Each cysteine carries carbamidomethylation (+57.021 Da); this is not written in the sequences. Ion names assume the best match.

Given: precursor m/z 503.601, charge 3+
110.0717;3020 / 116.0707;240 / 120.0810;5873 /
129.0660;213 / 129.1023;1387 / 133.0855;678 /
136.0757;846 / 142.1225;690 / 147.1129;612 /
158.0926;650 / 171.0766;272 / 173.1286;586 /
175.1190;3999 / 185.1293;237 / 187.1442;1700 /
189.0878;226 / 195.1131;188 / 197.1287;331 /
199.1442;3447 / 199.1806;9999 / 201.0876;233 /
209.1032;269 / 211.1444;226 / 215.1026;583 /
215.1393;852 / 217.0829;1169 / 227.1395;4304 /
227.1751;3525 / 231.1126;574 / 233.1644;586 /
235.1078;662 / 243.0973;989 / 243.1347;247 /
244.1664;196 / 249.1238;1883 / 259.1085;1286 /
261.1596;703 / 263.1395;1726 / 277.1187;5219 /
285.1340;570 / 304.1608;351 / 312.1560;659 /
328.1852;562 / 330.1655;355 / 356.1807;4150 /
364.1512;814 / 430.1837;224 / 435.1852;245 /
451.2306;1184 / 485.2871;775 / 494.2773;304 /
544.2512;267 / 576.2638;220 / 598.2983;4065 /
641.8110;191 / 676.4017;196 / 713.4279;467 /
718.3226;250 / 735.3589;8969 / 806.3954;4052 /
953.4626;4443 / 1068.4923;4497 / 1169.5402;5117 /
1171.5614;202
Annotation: y1 = 175.1190; y2 = 304.1608; y3 = 451.2306; y4 = 598.2983; y5 = 735.3589; y6 = 806.3954; y7 = 953.4626; y8 = 1068.4923; y9 = 1169.5402; y10(2+) = 641.8110; b2 = 227.1751; y1-NH3 = 158.0926; y5-NH3 = 718.3226; y9-H2O(2+) = 576.2638; a2 = 199.1806; int(IT-CO) = 187.1442; int(TD-CO) = 189.0878; int(IT-H2O) = 197.1287; int(AH) = 209.1032; int(IT) = 215.1393; int(TD) = 217.0829; int(FE-CO) = 249.1238; int(FE-H2O) = 259.1085; int(FE) = 277.1187; int(HF) = 285.1340; int(ITD-H2O) = 312.1560; int(ITD) = 330.1655; int(TDF) = 364.1512; int(TDFA) = 435.1852; imm(H) = 110.0717; imm(F) = 120.0810
Leading candidate: ILITDFAHFFER
Estimated confidence: 0.99
Close rivals: none found
Modified residues: none; Formula: C73H105N17O18; Calculated monoisotopic mass: 1507.7823 Da; Intensity explained: 73%; Precursor neutral mass: 1507.781 Da

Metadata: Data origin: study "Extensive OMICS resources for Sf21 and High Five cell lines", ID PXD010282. The study's record names Spodoptera frugiperda and Trichoplusia ni. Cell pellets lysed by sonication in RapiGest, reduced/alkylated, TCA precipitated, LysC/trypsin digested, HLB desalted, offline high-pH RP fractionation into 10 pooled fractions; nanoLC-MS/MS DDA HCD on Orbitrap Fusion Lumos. The sample: strain: Sf21; material: cells; extract: tryptic peptides, high pH reversed-phase prefractionated; method: MaxQuant Andromeda peak list, HCD FTMS. Digestion was done with trypsin. Charge deconvolution was applied to those fragments whose charge was readable.